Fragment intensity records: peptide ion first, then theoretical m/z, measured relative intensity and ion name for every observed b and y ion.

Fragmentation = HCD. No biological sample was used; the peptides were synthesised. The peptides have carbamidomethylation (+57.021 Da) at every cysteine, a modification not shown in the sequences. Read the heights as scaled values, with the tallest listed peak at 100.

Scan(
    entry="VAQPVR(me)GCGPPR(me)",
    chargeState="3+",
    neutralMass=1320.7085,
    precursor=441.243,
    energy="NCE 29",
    masses=[171.113,189.135,286.187,299.171,383.240,414.219,440.262,441.734,463.753,512.279,567.298,576.309,600.292,611.827,657.314],
    heights=[8,4,1,2,1,5,3,8,1,100,4,30,1,33,4],
    assignment=["b2","y1","y2","b3","y3","y7^2","y4","b8^2","y8^2","y9^2","b11^2","y10^2","y5","y11^2","y6"]
)

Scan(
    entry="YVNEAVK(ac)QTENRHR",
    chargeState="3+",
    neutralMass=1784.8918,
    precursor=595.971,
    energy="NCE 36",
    masses=[175.119,263.139,312.178,555.792,582.322,605.326,640.845,705.366,762.387,811.922,812.412],
    heights=[15,10,5,11,2,13,28,15,100,17,7],
    assignment=["y1","b2","y2","y8^2","y4","y9^2","y10^2","y11^2","y12^2","y13^2","y6"]
)

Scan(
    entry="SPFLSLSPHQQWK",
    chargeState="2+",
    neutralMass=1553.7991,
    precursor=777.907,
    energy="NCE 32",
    masses=[147.113,185.092,332.160,333.192,445.245,461.251,532.277,589.309,612.330,645.361,685.864,726.368,732.393,734.391,823.421,910.453,966.504,1023.537,1094.563,1110.569,1223.653,1370.722],
    heights=[12,34,89,12,33,8,17,12,3,5,3,27,3,11,91,64,3,36,3,100,39,12],
    assignment=["y1","b2","b3","y2","b4","y3","b5","y4","y10^2","b6","y11^2","y5","b7","y12^2","y6","y7","b9","y8","b10","y9","y10","y11"]
)

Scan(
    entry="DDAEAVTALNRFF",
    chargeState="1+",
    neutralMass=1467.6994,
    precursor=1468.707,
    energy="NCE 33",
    masses=[302.098,431.141,469.256,502.178,583.299,601.246,696.383,702.294,767.420,773.331,868.468,886.415,967.536,1038.573,1156.559,1167.616,1238.653,1303.628,1353.680],
    heights=[6,13,8,30,6,14,7,11,11,10,7,4,5,36,22,4,100,10,41],
    assignment=["b3","b4","y3","b5","y4","b6","y5","b7","y6","b8","y7","b9","y8","y9","b11","y10","y11","b12","y12"]
)

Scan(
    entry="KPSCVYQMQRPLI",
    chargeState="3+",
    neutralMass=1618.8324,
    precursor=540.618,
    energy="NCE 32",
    masses=[132.102,226.155,245.186,286.647,313.187,342.239,368.178,379.223,432.208,443.252,473.218,498.340,572.286,626.398,639.808,688.334,735.349,744.876,757.439,863.408,885.497,994.448,1048.561],
    heights=[24,11,4,3,3,10,6,3,4,1,27,25,100,64,17,6,35,19,80,18,29,2,3],
    assignment=["y1","b2","y2","b5^2","b3","y3","b6^2","y6^2","b7^2","y7^2","b4","y4","b5","y5","b10^2","b11^2","b6","b12^2","y6","b7","y7","b8","y8"]
)

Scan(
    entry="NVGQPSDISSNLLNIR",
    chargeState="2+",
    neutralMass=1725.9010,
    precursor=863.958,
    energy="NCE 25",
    masses=[175.119,214.119,271.140,288.203,399.199,402.246,496.251,515.330,628.414,664.862,698.310,728.891,742.457,757.402,806.936,811.394,829.489,916.521,1029.605,1144.632,1231.664,1328.717,1513.797],
    heights=[3,33,7,2,24,5,1,4,2,34,2,4,3,10,3,3,5,17,6,4,4,100,9],
    assignment=["y1","b2","b3","y2","b4","y3","b5","y4","y5","y12^2","b7","y13^2","y6","y14^2","y15^2","b8","y7","y8","y9","y10","y11","y12","y14"]
)

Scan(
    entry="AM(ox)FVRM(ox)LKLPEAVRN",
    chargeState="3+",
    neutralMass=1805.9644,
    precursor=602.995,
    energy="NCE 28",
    masses=[219.080,343.185,399.727,459.267,505.270,561.812,588.310,685.363,794.953,798.447,881.437,1009.532,1122.616],
    heights=[6,55,13,6,19,65,6,100,6,16,13,6,6],
    assignment=["b2","y6^2","y7^2","y4","b8^2","b9^2","y5","y6","y13^2","y7","b7","b8","b9"]
)

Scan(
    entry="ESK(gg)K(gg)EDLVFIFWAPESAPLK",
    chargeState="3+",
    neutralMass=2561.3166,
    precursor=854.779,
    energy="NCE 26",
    masses=[147.113,357.250,371.211,428.287,515.319,573.303,579.293,652.828,709.370,741.414,782.904,812.451,875.944,911.462,998.531,1058.511,1145.599,1157.580,1258.683,1304.648,1405.751,1417.732,1564.801],
    heights=[4,15,7,3,6,5,7,16,15,100,15,67,10,11,65,8,60,19,10,17,11,11,7],
    assignment=["y1","y3","y7^2","y4","y5","y10^2","b8^2","b9^2","b10^2","y7","b11^2","y8","b12^2","b13^2","y9","b7","y10","b8","y11","b9","y12","b10","b11"]
)

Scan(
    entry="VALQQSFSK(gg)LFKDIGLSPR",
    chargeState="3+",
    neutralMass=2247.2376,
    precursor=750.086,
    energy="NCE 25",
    masses=[171.113,175.119,272.172,284.197,359.204,412.255,443.261,472.288,516.795,529.309,540.314,573.338,627.346,642.393,682.372,694.406,737.922,746.420,757.420,803.933,811.457,854.973,860.475,885.515,919.002,983.031,989.044,1039.573,1075.092,1216.668],
    heights=[25,4,3,15,7,13,7,2,3,13,7,4,5,9,3,6,14,2,13,5,23,69,5,5,100,69,4,43,9,3],
    assignment=["b2","y1","y2","b3","y3","b4","y8^2","y4","y9^2","y5","b5","y10^2","b6","y6","b11^2","y11^2","y12^2","b12^2","y7","b13^2","y13^2","y14^2","b14^2","y8","y15^2","y16^2","b17^2","y17^2","y18^2","b10"]
)

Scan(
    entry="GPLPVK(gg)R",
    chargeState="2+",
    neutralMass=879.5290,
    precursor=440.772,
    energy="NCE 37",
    masses=[155.081,175.119,268.166,307.193,417.257,516.325,613.378,726.462],
    heights=[64,13,2,8,6,9,100,13],
    assignment=["b2","y1","b3","y4^2","y2","y3","y4","y5"]
)

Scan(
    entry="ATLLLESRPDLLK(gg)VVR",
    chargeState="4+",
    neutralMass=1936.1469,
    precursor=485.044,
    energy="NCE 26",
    masses=[173.092,175.119,274.187,286.176,308.200,364.742,373.256,399.260,421.285,432.930,475.944,513.639,527.324,551.333,589.028,605.375,615.394,622.711,648.891,661.888,713.412,728.478,769.954,826.496,841.562,1053.641],
    heights=[24,4,6,3,7,3,16,4,4,2,4,21,3,25,16,2,13,3,24,1,65,2,100,24,1,1],
    assignment=["b2","y1","y2","b3","y4^2","y5^2","y3","b4","y6^2","y10^3","y11^3","y12^3","y8^2","y13^3","y14^3","y9^2","y4","y15^3","y10^2","b12^2","y11^2","y5","y12^2","y13^2","y6","y8"]
)

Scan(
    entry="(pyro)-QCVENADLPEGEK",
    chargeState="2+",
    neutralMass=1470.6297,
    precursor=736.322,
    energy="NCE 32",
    masses=[147.113,272.070,276.155,333.177,371.138,462.219,500.181,559.272,614.224,672.356,685.261,787.383,800.288,858.420,972.463,1101.506,1200.574],
    heights=[7,69,2,23,40,5,10,100,3,29,26,26,1,22,24,13,2],
    assignment=["y1","b2","y2","y3","b3","y4","b4","y5","b5","y6","b6","y7","b7","y8","y9","y10","y11"]
)

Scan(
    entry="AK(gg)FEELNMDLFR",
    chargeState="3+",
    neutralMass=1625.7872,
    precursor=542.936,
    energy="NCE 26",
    masses=[175.119,314.182,322.187,341.173,360.172,398.195,416.714,435.271,454.737,461.251,473.735,519.258,539.255,550.298,590.293,657.313,681.339,719.336,795.382,832.420,908.466,946.463,1037.508,1192.530],
    heights=[11,16,26,12,10,9,4,48,2,7,6,4,6,100,12,3,82,87,77,37,6,33,2,3],
    assignment=["y1","b2","y2","y5^2","b5^2","y6^2","b6^2","y3","y7^2","b3","b7^2","y8^2","b8^2","y4","b4","y10^2","y5","b5","y6","b6","y7","b7","y8","b9"]
)